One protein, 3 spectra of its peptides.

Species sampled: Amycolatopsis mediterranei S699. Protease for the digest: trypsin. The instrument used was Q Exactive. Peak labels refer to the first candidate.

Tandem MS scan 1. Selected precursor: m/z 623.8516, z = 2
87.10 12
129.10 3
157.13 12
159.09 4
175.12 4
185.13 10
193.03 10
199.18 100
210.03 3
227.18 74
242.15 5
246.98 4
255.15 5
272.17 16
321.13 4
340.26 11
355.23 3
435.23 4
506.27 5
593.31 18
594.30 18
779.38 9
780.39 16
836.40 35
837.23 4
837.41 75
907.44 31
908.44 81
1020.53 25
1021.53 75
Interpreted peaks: 175.12 y1 +R, 272.17 y2 +P, 435.23 y3 +Y, 506.27 y4 +A, 593.31 y5 +S, 779.38 y6 +W, 836.40 y7 +G, 907.44 y8 +A, 1020.53 y9 +I, 227.18 b2 +LI, 340.26 b3 +I, 255.15 y2-NH3, 199.18 a2, 157.13 int(IA-CO), 185.13 int(IA), 242.15 int(IAG), 355.23 int(IIAG), 159.09 immonium W
Interpretation: LIIAGWSAYPR
Confidence in the match: secure
Alternatives: none in contention

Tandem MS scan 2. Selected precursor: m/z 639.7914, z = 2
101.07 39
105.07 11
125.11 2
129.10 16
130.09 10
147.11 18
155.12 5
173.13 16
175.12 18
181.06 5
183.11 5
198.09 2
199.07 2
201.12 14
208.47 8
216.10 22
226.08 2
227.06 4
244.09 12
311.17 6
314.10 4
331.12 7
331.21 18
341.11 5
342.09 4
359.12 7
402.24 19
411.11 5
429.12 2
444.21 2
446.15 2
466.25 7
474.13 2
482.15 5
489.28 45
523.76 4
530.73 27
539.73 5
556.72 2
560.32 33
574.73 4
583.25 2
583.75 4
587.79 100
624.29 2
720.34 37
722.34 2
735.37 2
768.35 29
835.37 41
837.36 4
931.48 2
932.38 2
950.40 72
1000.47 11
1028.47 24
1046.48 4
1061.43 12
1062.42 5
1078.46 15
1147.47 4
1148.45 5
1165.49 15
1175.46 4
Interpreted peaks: 175.12 y1 +R, 331.21 y3 +GV, 402.24 y4 +A, 489.28 y5 +S, 560.32 y6 +A, 720.34 y7 +C(+57.02), 835.37 y8 +D, 950.40 y9 +D, 1078.46 y10 +Q, 539.73 y10^2, 1165.49 y11 +S, 583.25 y11^2, 201.12 b2 +LS, 444.21 b4 +QD, 932.38 y9-H2O, 1061.43 y10-NH3, 530.73 y10-H2O^2, 1147.47 y11-H2O, 1148.45 y11-NH3, 574.73 y11-NH3^2, 183.11 b2-H2O, 311.17 b3-H2O, 173.13 a2, 198.09 int(SQ-H2O), 216.10 int(SQ), 244.09 int(QD), 331.12 int(SQD), 359.12 int(QDD), 446.15 int(SQDD), 101.07 immonium Q
Interpretation: LSQDDC(+57.02)ASAGVR
Confidence in the match: secure
Alternatives: none in contention

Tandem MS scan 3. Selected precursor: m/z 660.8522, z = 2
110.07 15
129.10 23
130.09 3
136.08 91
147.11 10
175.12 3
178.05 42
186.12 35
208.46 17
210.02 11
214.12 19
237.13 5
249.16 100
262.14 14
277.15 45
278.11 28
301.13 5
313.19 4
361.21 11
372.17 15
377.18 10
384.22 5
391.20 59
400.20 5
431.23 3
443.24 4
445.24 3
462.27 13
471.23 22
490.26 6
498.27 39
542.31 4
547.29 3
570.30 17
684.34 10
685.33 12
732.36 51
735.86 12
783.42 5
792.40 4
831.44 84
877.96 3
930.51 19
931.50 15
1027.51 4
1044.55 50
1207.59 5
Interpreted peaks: 147.11 y1 +K, 262.14 y2 +D, 361.21 y3 +V, 498.27 y4 +H, 732.36 y6 +AY, 831.44 y7 +V, 930.51 y8 +V, 1044.55 y9 +N, 277.15 b2 +LY, 391.20 b3 +N, 490.26 b4 +V, 129.10 y1-H2O, 130.09 y1-NH3, 249.16 a2, 462.27 a4, 186.12 int(NV-CO), 214.12 int(NV), 237.13 int(HV), 278.11 int(YN), 301.13 int(YH), 313.19 int(NVV), 372.17 int(AYH), 377.18 int(YNV), 384.22 int(NVVA), 400.20 int(YHV), 471.23 int(VAYH), 110.07 immonium H, 136.08 immonium Y
Interpretation: LYNVVAYHVDK
Confidence in the match: secure
Alternatives: none in contention

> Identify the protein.
Serine hydroxymethyltransferase (glyA, A0A9R0U773).

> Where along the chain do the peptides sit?
LYNVVAYHVDK (139-149), LIIAGWSAYPR (170-180), LSQDDCASAGVR (300-311).

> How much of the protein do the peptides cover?
Of the 424 residues in the protein, the peptides cover 34, or 8%.